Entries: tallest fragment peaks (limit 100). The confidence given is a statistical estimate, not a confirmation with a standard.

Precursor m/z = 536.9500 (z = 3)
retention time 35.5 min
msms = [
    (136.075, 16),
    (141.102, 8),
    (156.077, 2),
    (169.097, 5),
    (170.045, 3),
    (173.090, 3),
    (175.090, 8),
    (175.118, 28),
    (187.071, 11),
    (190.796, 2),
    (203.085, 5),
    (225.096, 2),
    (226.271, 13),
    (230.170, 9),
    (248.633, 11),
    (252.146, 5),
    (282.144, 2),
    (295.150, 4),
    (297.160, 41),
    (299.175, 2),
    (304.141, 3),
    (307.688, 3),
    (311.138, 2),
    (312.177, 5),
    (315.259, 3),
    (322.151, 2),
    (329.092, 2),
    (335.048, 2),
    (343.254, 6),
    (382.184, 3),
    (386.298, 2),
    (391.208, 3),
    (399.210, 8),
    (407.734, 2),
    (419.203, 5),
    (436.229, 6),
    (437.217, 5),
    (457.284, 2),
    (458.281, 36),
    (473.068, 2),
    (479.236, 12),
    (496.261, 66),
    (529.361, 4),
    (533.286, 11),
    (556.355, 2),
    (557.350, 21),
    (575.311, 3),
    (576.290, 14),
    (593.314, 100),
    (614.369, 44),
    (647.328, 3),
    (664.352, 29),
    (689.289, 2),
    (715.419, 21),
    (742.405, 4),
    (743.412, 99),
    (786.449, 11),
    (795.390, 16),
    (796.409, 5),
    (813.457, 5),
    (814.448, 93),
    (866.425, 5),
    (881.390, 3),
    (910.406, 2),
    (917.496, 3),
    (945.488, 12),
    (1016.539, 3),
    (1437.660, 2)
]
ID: [+229.1629]-LDVGEAMAPPSHR 0.99
Calculated monoisotopic mass: 1607.8293 Da; Precursor mass error: -0.7 ppm; Matched intensity: 85%; Backbone bonds with an ion: 12 of 12; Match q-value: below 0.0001; Protein match: Proline-, glutamic acid- and leucine-rich protein 1 (PELP1, Q8IZL8); Location: 499-511; Measured neutral mass: 1607.828 Da; Residues whose order the peaks leave open: none
What each peak is: 593.31 (y5), 743.41 (b5), 814.45 (b6), 496.26 (y4), 614.37 (b4), 297.16 (y5²⁺), 458.28 (b2), 664.35 (y6), 175.12 (y1), 557.35 (b3), 715.42 (a5), 795.39 (y7), 945.49 (b7), 479.24 (y4-NH3), 187.07 (internal-GE), 786.45 (a6), 248.63 (y4²⁺), 230.17 (intact tag), 141.10 (internal-AP-CO), 175.09 (internal-AM-CO), 399.21 (y3), 343.25 (b1), 203.09 (internal-AM), 312.18 (y2), 419.20 (internal-PPSH), 866.43 (y8), 169.10 (internal-AP), 295.15 (y2-NH3), 304.14 (internal-PSH-H2O), 315.26 (a1), 647.33 (y6-NH3), 917.50 (a7), 382.18 (y3-NH3), 282.14 (internal-PPS), 225.10 (internal-SH), 322.15 (internal-PSH)

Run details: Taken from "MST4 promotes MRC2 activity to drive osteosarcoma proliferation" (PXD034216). The sample under study is from Homo sapiens. Cell pellets lysed in SDT buffer, FASP trypsin digestion, TMT 6-plex labelling, high-pH reverse-phase fractionation, nanoLC C18 separation, Orbitrap data-dependent top10 HCD acquisition in positive mode. The sample: strain: SaOS-2; material: osteosarcoma cells; tmt mix: MST4 overexpression and empty vector control, three replicates each. Protease for the digest: trypsin. Recorded with HCD fragmentation (instrument: Orbitrap Fusion).